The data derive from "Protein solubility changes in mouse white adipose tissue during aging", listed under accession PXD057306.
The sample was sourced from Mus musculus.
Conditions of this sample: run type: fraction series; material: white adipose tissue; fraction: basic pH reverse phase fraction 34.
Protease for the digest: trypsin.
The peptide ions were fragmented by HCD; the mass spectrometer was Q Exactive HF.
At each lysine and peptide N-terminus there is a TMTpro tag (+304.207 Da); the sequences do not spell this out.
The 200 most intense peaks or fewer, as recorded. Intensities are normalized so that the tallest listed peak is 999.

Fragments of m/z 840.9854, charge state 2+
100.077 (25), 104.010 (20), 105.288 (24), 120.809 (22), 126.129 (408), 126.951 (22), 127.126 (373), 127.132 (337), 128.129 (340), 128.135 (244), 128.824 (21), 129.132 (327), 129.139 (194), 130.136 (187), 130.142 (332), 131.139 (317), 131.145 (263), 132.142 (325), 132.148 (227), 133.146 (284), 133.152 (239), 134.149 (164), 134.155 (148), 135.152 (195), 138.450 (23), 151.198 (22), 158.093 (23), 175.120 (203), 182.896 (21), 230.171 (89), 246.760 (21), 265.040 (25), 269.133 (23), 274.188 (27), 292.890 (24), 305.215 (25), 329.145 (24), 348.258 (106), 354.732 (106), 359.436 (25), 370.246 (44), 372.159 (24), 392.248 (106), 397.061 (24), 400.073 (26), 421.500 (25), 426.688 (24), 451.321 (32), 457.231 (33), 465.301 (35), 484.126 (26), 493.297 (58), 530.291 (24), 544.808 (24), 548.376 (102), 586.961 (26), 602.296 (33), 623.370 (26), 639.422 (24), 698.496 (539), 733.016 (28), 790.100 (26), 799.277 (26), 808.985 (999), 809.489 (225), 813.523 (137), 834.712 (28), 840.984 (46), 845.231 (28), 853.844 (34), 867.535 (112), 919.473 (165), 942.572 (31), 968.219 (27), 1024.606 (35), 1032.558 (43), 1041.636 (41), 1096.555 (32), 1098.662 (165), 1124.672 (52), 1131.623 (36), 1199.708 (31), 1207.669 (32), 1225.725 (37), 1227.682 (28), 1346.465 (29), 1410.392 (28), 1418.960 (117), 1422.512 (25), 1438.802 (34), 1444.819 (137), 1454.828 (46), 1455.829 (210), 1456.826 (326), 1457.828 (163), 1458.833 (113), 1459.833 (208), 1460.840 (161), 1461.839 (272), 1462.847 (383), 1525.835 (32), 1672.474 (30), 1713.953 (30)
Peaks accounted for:
y1 175.120
y2 274.188
y6 698.496
y7 813.523
y8 942.572
y9 1041.636
b1 392.248
b2 493.297
b7 1096.555
y1-NH3 158.093
y3-NH3 370.246
y9-NH3 1024.606
y10-CH4SO 1124.672
y11-CH4SO 1225.725
b6-CH4SO 919.473
b7-CH4SO 1032.558
b8-CH4SO 1131.623
a2 465.301
precursor-CH4SO^2+ 808.985
precursor^2+ 840.984
int VEDL 457.231
tag ion 305.215
reporter 126.129
reporter 127.126
reporter 127.132
reporter 128.129
reporter 128.135
reporter 129.132
reporter 129.139
reporter 130.136
reporter 130.142
reporter 131.139
reporter 131.145
reporter 132.142
reporter 132.148
reporter 133.146
reporter 133.152
reporter 134.149
reporter 134.155
reporter 135.152
precursor-CH4SO^2+ 13C 809.489
Best match: STM(+15.99)VEDLVVLVR
Confidence: 99%
Modified residues: oxidation on M3
Precursor error: +6.5 ppm
Bonds covered: 9 of 11
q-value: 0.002
Species: Mus musculus
Neutral mass: 1679.956 Da
Residues the ladder does not order: V8-L10